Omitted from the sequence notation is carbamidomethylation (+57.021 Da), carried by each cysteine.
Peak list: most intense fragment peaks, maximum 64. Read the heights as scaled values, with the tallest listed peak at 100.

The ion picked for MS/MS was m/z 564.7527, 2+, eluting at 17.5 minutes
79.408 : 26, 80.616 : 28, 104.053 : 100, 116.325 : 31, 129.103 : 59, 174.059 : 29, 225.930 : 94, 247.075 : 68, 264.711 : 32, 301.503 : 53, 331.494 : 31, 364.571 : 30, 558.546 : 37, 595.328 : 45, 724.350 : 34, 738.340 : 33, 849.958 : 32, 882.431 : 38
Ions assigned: 595.328 (y(4)); 724.350 (y(5)); 882.431 (y(7)); 247.075 (b(2)); 129.103 (y(1)-18); 104.053 (M immonium)
Candidate sequences:
- MDSAEYERK 0.90
PTMs: none | Precursor error: -0.8 ppm | Backbone bonds with an ion: 3 of 8 | Neutral mass: 1127.491 Da

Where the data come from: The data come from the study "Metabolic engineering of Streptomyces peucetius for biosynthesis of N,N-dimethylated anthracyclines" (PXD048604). Species sampled: Streptomyces peucetius subsp. caesius. Protein cleavage by trypsin. MS/MS on Q Exactive HF, fragmentation by HCD.